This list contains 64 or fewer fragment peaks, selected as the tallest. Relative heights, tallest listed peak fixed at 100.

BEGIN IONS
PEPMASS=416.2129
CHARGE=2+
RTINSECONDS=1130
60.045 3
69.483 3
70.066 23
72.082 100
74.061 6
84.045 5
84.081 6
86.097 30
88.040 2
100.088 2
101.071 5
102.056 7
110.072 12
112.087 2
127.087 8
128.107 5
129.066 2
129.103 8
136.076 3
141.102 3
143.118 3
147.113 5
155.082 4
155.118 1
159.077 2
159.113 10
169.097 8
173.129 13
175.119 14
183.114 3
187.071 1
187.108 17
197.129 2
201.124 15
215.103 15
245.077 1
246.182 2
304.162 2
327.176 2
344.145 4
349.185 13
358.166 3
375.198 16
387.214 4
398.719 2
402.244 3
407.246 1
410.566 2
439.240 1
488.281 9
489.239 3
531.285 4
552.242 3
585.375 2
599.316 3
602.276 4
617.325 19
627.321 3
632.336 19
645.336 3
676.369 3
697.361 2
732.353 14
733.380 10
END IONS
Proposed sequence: VDEIAER (confident, 99%)
Modifications: none | Molecular formula: C34H58N10O14 | Theoretical neutral mass: 830.4134 Da | Matched intensity: 52% | Order not shown by the fragments: none
Interpreted peaks:
72.08,immonium V
84.05,immonium E-H2O
86.10,immonium L/I
88.04,immonium D
102.06,immonium E
112.09,immonium R-NH3
175.12,y1
187.11,a2
215.10,b2
245.08,internal DE
304.16,y2
344.15,b3
375.20,y3
488.28,y4
599.32,y5-H2O
617.33,y5
732.35,y6

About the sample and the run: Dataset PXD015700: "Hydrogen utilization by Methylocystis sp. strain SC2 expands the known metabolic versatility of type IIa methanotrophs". The sample was prepared from Methylocystis hydrogenophila. Sample conditions: strain: SC2; material: cells. Proteolysis: trypsin. The spectra were recorded on Q Exactive.